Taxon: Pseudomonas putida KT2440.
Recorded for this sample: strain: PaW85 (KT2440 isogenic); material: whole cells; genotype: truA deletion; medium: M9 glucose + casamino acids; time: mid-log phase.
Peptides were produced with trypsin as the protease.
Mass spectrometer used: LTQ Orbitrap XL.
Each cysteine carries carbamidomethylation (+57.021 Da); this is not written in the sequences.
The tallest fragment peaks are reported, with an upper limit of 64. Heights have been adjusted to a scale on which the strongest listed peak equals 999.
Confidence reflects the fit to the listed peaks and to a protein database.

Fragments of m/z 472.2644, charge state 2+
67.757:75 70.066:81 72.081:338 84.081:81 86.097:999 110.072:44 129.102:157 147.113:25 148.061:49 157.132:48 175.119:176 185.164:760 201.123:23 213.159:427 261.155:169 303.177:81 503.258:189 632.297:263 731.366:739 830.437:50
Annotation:
175.12  y1
303.18  y2
503.26  y4
632.30  y5
731.37  y6
830.44  y7
213.16  b2
185.16  a2
72.08  immonium V
86.10  immonium L/I
Candidates, best first: {"IVVEAEQR": "almost certain, 99%"}
Chemical formula: C40H70N12O14; Monoisotopic mass: 942.5134 Da; Backbone bonds with an ion: 6 of 7; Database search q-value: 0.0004; Organism: Pseudomonas putida; Observed mass: 942.514 Da; Residues whose order the peaks leave open: A5-E6